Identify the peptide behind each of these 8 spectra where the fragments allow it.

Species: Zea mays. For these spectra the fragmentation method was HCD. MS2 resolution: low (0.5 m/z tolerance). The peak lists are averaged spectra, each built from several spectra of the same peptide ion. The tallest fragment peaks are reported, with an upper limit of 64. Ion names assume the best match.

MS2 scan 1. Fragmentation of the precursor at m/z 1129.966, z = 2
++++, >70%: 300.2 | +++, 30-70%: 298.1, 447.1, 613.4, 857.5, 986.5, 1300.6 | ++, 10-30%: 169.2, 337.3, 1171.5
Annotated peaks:
* 613.4 = y6
* 857.5 = y8
* 986.5 = y9
* 300.2 = b2
Call: IWQYGDVES[+79.9663]DEDEQAPAAR
How sure: very low, 35%
Competing matches: IWQY[+79.9663]GDVESDEDEQAPAAR, very low, 25%

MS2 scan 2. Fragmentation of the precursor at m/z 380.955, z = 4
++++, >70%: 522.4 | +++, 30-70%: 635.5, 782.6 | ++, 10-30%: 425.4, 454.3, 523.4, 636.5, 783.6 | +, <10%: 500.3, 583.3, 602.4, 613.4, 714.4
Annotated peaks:
* 425.4 = y3
* 522.4 = y4
* 635.5 = y5
* 782.6 = y6
* 602.4 = b6
* 500.3 = b9^2
* 523.4 = y4 iso1
* 636.5 = y5 iso1
* 783.6 = y6 iso1
Call: GDITTNHFLPIHR
How sure: fairly high, 90%
Mods: none
Share of listed intensity explained: 90%

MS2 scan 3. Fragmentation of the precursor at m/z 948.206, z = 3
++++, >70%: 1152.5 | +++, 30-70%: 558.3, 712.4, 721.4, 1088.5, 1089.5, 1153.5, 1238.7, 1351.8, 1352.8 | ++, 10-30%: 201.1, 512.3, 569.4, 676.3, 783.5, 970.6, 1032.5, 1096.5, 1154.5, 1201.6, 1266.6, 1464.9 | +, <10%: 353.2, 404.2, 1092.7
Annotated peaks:
* 558.3 = y4
* 721.4 = y5
* 1152.5 = y10
* 512.3 = b5
* 712.4 = b7
* 1238.7 = b12
* 1351.8 = b13
* 676.3 = b13^2
* 1464.9 = b14
* 404.2 = b8-H2O^2
* 1153.5 = y10 iso1
* 1352.8 = b13 iso1
Call: IGVIESLLAKVDILILGGGM[+15.9949]IYTFYK
How sure: fairly high, 90%
Mods: oxidation on M20
Share of listed intensity explained: 60%

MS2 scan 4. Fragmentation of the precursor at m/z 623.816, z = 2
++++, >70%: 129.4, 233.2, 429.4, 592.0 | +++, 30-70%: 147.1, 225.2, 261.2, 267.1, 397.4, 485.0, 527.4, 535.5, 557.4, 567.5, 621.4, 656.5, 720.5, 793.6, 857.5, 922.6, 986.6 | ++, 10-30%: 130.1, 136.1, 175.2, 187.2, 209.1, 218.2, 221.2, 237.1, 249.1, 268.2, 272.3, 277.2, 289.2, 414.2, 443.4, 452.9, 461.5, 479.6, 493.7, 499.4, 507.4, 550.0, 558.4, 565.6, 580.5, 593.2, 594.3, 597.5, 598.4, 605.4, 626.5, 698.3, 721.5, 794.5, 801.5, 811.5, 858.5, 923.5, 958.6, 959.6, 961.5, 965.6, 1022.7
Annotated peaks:
* 147.1 = y1
* 218.2 = y2
* 289.2 = y3
* 507.4 = y5
* 621.4 = y6
* 720.5 = y7
* 857.5 = y8
* 429.4 = y8^2
* 986.6 = y9
* 567.5 = y10^2
* 261.2 = b2
* 527.4 = b4
* 626.5 = b5
* 811.5 = b7
* 958.6 = b8
* 272.3 = y3-NH3
* 233.2 = a2
* 499.4 = a4
* 721.5 = y7 iso1
* 858.5 = y8 iso1
* 959.6 = b8 iso1
Call: IFEHVNAM[+15.9949]AAK
How sure: high, 99%
Mods: oxidation on M8
Share of listed intensity explained: 41%

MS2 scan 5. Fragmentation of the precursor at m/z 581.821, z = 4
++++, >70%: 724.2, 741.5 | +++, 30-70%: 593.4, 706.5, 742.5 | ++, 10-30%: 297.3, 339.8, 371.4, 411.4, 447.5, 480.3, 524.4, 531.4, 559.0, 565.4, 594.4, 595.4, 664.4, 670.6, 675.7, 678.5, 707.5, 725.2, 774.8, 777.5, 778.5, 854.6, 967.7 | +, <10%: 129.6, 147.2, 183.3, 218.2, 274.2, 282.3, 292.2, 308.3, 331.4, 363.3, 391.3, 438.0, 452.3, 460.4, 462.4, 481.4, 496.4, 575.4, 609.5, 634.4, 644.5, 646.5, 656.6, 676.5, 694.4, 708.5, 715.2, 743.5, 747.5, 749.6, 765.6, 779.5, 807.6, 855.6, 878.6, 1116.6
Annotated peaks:
* 147.2 = y1
* 218.2 = y2
* 331.4 = y3
* 460.4 = y4
* 531.4 = y5
* 644.5 = y6
* 741.5 = y7
* 371.4 = y7^2
* 854.6 = y8
* 967.7 = y9
* 675.7 = y13^2
* 724.2 = y14^2
* 774.8 = y15^2
* 292.2 = b3
* 391.3 = b4
* 462.4 = b5
* 593.4 = b6
* 297.3 = b6^2
* 706.5 = b7
* 777.5 = b8
* 878.6 = b9
* 765.6 = y15-H2O^2
* 274.2 = b3-H2O
* 575.4 = b6-H2O
* 670.6 = b14-H2O^2
* 363.3 = a4
* 565.4 = a6
* 749.6 = a8
* 678.5 = a7 or y20^3
* 594.4 = b6 iso1
* 707.5 = b7 iso1
* 742.5 = y7 iso1
* 778.5 = b8 iso1
* 855.6 = y8 iso1
Call: GPHVAMLATPGMGHLIPLAELAK
How sure: high, 99%
Mods: none
Share of listed intensity explained: 71%

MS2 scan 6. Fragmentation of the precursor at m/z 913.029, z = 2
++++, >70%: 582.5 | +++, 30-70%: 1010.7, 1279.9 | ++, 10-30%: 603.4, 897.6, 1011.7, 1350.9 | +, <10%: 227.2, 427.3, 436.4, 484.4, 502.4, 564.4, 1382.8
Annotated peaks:
* 582.5 = y5
* 897.6 = y8
* 1010.7 = y9
* 1279.9 = y12
* 1350.9 = y13
* 603.4 = b6
* 564.4 = y5-H2O
* 1011.7 = y9 iso1
Call: ITEMAGIVLSLDPKPIK
How sure: fairly high, 90%
Mods: none
Share of listed intensity explained: 90%

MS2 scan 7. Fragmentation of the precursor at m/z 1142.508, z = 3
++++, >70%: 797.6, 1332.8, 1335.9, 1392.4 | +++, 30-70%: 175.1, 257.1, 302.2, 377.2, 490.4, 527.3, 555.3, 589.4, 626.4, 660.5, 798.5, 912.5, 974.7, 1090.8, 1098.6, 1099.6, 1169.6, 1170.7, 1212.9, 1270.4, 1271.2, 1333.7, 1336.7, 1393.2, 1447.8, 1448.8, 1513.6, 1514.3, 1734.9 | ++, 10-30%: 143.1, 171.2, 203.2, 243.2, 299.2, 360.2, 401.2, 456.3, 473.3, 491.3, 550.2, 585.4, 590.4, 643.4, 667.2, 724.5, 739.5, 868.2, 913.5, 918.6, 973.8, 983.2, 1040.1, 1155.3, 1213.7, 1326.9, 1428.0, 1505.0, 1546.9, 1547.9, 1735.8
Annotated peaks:
* 175.1 = y1
* 377.2 = y3
* 490.4 = y4
* 589.4 = y5
* 660.5 = y6
* 797.6 = y7
* 912.5 = y8
* 1098.6 = y9
* 1169.6 = y10
* 585.4 = y10^2
* 1332.8 = y11
* 667.2 = y11^2
* 1447.8 = y12
* 724.5 = y12^2
* 1546.9 = y13
* 1734.9 = y15
* 868.2 = y15^2
* 918.6 = y16^2
* 1040.1 = y18^2
* 1090.8 = y19^2
* 1155.3 = y20^2
* 1212.9 = y21^2
* 1270.4 = y22^2
* 1335.9 = y23^2
* 1392.4 = y24^2
* 1428.0 = y25^2
* 1513.6 = y27^2
* 171.2 = b2
* 302.2 = b3
* 401.2 = b4
* 643.4 = b7
* 360.2 = y3-NH3
* 473.3 = y4-NH3
* 555.3 = b6-NH3
* 626.4 = b7-NH3
* 739.5 = b8-NH3
* 143.1 = a2
* 491.3 = y4 iso1
* 590.4 = y5 iso1
* 798.5 = y7 iso1
* 913.5 = y8 iso1
* 1099.6 = y9 iso1
* 1170.7 = y10 iso1
* 1333.7 = y11 iso1
* 1448.8 = y12 iso1
* 1547.9 = y13 iso1
* 1735.8 = y15 iso1
Call: GLMVGNALMDDETDQTGMVDYAWDHAVISDR
How sure: high, 99%
Mods: none
Share of listed intensity explained: 79%

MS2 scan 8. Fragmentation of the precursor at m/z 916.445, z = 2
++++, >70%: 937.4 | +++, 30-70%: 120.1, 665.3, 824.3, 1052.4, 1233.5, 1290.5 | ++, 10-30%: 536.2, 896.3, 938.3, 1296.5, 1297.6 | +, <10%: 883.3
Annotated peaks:
* 536.2 = y4
* 665.3 = y5
* 1233.5 = y10
* 1290.5 = y11
* 824.3 = b8
* 937.4 = b9
* 1052.4 = b10
* 1296.5 = b12
* 120.1 = imm(F)
* 938.3 = b9 iso1
* 1297.6 = b12 iso1
Call: KGVEQGPQIDDEQFNK
How sure: fairly high, 90%
Mods: none
Share of listed intensity explained: 96%